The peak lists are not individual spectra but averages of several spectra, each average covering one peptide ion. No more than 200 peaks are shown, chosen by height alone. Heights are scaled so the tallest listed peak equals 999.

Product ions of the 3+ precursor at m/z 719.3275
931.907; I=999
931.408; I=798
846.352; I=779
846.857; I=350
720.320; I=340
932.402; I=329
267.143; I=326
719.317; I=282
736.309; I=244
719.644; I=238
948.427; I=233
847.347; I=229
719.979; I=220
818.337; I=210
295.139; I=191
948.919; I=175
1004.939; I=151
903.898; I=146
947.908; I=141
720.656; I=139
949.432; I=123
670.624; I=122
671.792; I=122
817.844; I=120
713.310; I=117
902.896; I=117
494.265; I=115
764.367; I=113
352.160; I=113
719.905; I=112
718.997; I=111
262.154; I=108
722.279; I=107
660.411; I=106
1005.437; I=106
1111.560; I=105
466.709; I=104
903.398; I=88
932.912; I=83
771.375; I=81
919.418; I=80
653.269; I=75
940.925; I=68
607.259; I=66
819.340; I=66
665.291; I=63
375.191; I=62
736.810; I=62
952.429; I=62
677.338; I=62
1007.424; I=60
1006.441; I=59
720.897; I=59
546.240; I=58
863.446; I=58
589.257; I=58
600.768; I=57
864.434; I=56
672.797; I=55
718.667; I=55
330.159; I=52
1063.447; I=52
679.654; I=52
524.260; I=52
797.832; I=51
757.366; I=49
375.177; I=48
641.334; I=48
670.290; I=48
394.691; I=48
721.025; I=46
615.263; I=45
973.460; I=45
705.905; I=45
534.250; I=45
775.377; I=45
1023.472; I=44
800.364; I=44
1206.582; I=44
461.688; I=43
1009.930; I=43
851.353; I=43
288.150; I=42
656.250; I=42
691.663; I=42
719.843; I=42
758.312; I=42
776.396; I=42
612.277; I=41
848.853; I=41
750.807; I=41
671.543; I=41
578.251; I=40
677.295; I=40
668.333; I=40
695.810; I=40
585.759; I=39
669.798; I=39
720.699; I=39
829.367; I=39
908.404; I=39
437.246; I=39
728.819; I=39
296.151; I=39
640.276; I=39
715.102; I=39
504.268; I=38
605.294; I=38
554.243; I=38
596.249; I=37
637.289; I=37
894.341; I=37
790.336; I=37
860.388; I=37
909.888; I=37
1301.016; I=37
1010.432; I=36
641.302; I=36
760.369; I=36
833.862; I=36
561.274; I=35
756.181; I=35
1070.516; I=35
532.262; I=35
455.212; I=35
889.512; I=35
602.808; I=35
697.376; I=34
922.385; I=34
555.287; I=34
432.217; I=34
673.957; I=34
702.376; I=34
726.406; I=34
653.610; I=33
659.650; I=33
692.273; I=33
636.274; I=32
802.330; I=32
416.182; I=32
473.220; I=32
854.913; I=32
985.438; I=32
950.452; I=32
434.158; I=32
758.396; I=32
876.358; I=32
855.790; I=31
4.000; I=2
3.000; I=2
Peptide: FFGLGYEAAHGGGAVDETDSR, 99%
Calculated monoisotopic mass: 2154.9607 Da
Share of listed intensity explained: 55%
Bonds covered: 13 of 20
Marked peaks: y5 (607.259), y6 (722.279), y11 (1063.447), y12^2+ (600.768), y13^2+ (636.274), y14^2+ (671.792), y15^2+ (736.309), y16^2+ (817.844), y17^2+ (846.352), y18^2+ (902.896), y19^2+ (931.408), y20^2+ (1004.939), y20^3+ (670.290), b2 (295.139), b3 (352.160), b19^2+ (947.908), y5-H2O (589.257), y19-H2O^2+ (922.385), a2 (267.143), prec-H2O^3+ (713.310), prec^3+ (719.317), int(FGLG) (375.191), prec^3+ M+1 (719.644), prec^3+ M+2 (719.979), prec^3+ M+3 (720.320), y15^2+ M+1 (736.810), y16^2+ M+1 (818.337), y17^2+ M+1 (846.857), y17^2+ M+2 (847.347), y18^2+ M+1 (903.398), y18^2+ M+2 (903.898), y19^2+ M+1 (931.907), y19^2+ M+2 (932.402), y19^2+ M+3 (932.912), y20^2+ M+1 (1005.437)

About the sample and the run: Species of origin: Zea mays. Dissociation method: CID.